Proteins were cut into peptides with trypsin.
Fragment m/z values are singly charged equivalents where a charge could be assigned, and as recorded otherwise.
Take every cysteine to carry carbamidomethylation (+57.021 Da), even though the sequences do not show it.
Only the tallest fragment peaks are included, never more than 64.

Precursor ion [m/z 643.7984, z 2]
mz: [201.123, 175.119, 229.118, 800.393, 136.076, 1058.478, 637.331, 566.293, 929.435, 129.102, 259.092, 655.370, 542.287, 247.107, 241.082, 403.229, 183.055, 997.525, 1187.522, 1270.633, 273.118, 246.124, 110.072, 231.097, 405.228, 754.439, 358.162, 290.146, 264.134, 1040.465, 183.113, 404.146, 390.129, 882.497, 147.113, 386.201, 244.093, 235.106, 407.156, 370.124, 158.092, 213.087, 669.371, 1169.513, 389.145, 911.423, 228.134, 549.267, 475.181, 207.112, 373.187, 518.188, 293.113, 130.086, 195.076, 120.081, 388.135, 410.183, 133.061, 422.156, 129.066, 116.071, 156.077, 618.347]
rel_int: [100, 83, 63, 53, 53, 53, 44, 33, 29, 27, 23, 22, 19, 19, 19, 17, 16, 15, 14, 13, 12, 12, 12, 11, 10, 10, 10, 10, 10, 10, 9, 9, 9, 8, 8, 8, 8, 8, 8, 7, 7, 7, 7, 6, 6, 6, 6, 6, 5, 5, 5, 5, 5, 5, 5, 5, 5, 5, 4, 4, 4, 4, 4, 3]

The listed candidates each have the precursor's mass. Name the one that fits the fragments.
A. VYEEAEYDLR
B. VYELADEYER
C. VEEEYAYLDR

VEEEYAYLDR, option C. In terms of matched b and y ions, the counts are 4 for A, 2 for B and 11 for C.

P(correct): 99%
Assignments: 136.076: imm(Y), 158.092: y1-NH3, 175.119: y1, 201.123: a2, 207.112: internal YA-CO, 229.118: b2, 231.097: internal EE-CO, 235.106: internal YA, 241.082: internal EE-H2O, 259.092: internal EE, 273.118: y2-NH3, 290.146: y2, 293.113: internal EY, 358.162: b3, 370.124: internal EEE-H2O, 386.201: y3-NH3, 388.135: internal EEE, 403.229: y3, 404.146: internal EEY-H2O, 422.156: internal EEY, 549.267: y4-NH3, 566.293: y4, 637.331: y5, 800.393: y6, 911.423: y7-H2O, 929.435: y7, 1040.465: y8-H2O, 1058.478: y8, 1169.513: y9-H2O, 1187.522: y9